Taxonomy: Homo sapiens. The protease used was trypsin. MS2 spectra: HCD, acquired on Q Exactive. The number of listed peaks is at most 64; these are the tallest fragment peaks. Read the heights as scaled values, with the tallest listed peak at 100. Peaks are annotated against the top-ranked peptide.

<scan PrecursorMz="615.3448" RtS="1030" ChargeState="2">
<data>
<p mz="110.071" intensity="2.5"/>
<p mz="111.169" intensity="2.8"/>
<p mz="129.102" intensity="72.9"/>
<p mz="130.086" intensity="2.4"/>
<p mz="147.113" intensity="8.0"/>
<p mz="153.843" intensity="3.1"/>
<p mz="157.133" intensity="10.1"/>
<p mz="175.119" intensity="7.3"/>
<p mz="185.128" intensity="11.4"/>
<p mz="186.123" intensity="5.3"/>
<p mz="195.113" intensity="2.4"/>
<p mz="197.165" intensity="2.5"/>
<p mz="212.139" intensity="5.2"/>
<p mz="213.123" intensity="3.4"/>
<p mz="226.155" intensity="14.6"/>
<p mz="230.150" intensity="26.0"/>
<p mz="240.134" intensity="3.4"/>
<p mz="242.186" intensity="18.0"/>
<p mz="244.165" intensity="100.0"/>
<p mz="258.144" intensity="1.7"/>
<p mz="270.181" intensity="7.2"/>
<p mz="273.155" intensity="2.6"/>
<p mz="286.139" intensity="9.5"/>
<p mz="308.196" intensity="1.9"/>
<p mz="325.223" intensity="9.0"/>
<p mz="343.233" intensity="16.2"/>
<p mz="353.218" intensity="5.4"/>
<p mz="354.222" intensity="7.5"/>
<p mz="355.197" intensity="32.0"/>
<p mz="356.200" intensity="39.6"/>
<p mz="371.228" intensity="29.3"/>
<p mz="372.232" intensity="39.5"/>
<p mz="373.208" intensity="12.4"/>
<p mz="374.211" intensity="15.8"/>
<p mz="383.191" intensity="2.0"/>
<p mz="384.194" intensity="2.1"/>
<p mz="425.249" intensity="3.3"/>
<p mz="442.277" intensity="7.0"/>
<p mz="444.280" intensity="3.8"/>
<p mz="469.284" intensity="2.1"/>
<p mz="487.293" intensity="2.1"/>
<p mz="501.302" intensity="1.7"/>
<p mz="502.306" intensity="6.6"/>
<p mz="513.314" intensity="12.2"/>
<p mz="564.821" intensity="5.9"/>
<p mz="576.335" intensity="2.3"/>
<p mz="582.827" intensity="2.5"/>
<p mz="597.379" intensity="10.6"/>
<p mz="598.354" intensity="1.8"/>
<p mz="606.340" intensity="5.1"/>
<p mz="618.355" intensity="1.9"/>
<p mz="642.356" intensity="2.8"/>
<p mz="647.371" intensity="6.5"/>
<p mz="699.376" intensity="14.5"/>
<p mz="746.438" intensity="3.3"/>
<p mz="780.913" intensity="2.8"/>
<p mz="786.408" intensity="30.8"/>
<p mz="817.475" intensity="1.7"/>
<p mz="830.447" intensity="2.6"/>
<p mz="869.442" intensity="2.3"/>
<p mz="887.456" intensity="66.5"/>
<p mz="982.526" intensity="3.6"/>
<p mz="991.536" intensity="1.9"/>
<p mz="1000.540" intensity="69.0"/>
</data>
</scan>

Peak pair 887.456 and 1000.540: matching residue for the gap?
Observed difference: 113.084. Matching residue: leucine or isoleucine (L/I). Residue mass: 113.084.

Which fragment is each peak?
175.119 is y1 +R, 442.277 is y4 +PGI, 513.314 is y5 +A, 642.356 is y6 +E, 699.376 is y7 +G, 786.408 is y8 +S, 887.456 is y9 +T, 1000.540 is y10 +L, 564.821 is y11^2+ +K, 230.150 is b2 +TK, 343.233 is b3 +L, 444.280 is b4 +T, 425.249 is y4-NH3, 869.442 is y9-H2O, 982.526 is y10-H2O, 212.139 is b2-H2O, 213.123 is b2-NH3, 325.223 is b3-H2O, 606.340 is precursor-H2O^2+

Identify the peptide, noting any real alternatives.
TKLTSGEAPGIR
Match probability: 0.99